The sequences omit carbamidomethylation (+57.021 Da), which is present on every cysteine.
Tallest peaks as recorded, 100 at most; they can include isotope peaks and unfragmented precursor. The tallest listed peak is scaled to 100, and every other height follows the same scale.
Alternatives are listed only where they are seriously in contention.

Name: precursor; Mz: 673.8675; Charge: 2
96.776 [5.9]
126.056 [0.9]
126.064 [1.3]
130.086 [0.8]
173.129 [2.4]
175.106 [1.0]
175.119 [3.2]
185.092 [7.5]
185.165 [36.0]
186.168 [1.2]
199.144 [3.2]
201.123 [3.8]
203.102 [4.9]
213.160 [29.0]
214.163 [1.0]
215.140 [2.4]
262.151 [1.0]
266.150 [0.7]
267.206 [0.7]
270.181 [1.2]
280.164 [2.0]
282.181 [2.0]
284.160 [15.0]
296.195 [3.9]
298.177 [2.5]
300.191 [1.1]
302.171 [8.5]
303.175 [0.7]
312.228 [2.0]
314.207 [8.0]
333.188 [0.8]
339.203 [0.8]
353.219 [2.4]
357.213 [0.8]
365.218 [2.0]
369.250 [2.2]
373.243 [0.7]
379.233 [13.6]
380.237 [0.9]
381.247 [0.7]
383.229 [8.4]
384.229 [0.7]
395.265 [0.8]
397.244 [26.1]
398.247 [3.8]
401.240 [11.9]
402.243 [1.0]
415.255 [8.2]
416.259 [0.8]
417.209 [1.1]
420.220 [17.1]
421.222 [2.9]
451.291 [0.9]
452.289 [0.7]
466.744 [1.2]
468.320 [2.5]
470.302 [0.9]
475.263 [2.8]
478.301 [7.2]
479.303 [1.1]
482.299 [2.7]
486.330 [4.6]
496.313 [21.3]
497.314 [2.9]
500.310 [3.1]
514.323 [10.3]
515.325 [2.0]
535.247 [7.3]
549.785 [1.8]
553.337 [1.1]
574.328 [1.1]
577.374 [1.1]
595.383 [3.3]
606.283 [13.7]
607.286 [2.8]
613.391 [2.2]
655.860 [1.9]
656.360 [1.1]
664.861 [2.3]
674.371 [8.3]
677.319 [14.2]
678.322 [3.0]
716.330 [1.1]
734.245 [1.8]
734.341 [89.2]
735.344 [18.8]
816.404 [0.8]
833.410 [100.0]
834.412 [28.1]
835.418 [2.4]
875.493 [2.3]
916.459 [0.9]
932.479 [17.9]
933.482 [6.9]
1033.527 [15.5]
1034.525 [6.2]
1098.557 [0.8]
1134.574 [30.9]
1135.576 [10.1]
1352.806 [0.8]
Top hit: VITTVVGAADSASR
Probability correct: 0.99
Precursor error: +0.2 ppm; Bond coverage: 12 of 13; Measured neutral mass: 1345.720 Da; Termini: one end was not made by the enzyme
Annotated peaks: 173.129 int TV-CO | 175.106 int TT-CO | 175.119 y1 | 185.092 int TT-H2O | 185.165 a2 | 186.168 a2 isotope | 199.144 int VV | 201.123 int TV | 203.102 int TT | 213.160 b2 | 214.163 b2 isotope | 215.140 int IT | 262.151 y2 | 282.181 int TVV-H2O | 284.160 int TTV-H2O | 296.195 b3-H2O | 300.191 int TVV | 302.171 int TTV | 303.175 int TTV isotope | 314.207 b3 | 333.188 y3 | 357.213 int TVVG | 397.244 b4-H2O | 398.247 b4-H2O isotope | 401.240 int TTVV | 402.243 int TTVV isotope | 415.255 b4 | 416.259 b4 isotope | 417.209 y9 2+ | 420.220 y4 | 421.222 y4 isotope | 466.744 y10 2+ | 486.330 a5 | 496.313 b5-H2O | 497.314 b5-H2O isotope | 514.323 b5 | 515.325 b5 isotope | 535.247 y5 | 595.383 b6-H2O | 606.283 y6 | 607.286 y6 isotope | 613.391 b6 | 664.861 precursor-H2O 2+ | 677.319 y7 | 678.322 y7 isotope | 716.330 y8-H2O | 734.341 y8 | 735.344 y8 isotope | 833.410 y9 | 834.412 y9 isotope | 835.418 y9 2nd isotope | 932.479 y10 | 933.482 y10 isotope | 1033.527 y11 | 1034.525 y11 isotope | 1134.574 y12 | 1135.576 y12 isotope

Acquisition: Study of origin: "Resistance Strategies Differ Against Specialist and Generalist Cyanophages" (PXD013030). Recorded for this sample: organism: Synechococcus; treatment: cyanophage infection. Proteolytic enzyme: trypsin. Instrument: Q Exactive, HCD.